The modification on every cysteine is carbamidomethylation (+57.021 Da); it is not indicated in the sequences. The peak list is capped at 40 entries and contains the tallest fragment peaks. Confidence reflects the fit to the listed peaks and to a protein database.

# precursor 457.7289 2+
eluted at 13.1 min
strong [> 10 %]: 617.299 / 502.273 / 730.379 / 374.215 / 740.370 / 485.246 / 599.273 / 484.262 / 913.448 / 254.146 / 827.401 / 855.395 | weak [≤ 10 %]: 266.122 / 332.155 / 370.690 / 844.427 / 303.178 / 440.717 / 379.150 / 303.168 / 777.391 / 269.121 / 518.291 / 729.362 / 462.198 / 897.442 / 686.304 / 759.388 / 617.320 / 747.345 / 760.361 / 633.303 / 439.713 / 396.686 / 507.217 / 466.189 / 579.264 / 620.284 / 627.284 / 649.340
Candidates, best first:
* HQMSINGK - highly likely
Mods: none
Molecular formula: C37H63N13O12S
Theoretical neutral mass: 913.4440 Da
Error: -0.8 ppm
Explained intensity: 8%
Bond coverage: 3 of 7
Protein match: HipA-family phosphatidylinositol 3/4-kinase (CCNA_02858, A0A0H3CA56)
Measured neutral mass: 913.443 Da
Order not fixed by the main ion series: S4-K8
Labelled peaks:
266.122 b2
379.150 b3-H2O
777.391 y7
518.291 y5
759.388 y7-H2O
760.361 y7-NH3
466.189 b4-H2O
579.264 b5-H2O
649.340 y6
Probably mixed in: ANLDQAQR, 2+, precursor 458.24. Ions: y2 303.178, y3 374.215, y4 502.273, y5 617.299, y6 730.379, y7 844.427

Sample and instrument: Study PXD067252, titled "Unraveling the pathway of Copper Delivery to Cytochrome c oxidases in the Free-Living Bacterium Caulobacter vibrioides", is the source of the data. The sample was taken from Caulobacter vibrioides NA1000. The sample: strain: NA1000; material: whole cells. Cleaved with trypsin. Instrument of acquisition: timsTOF Pro.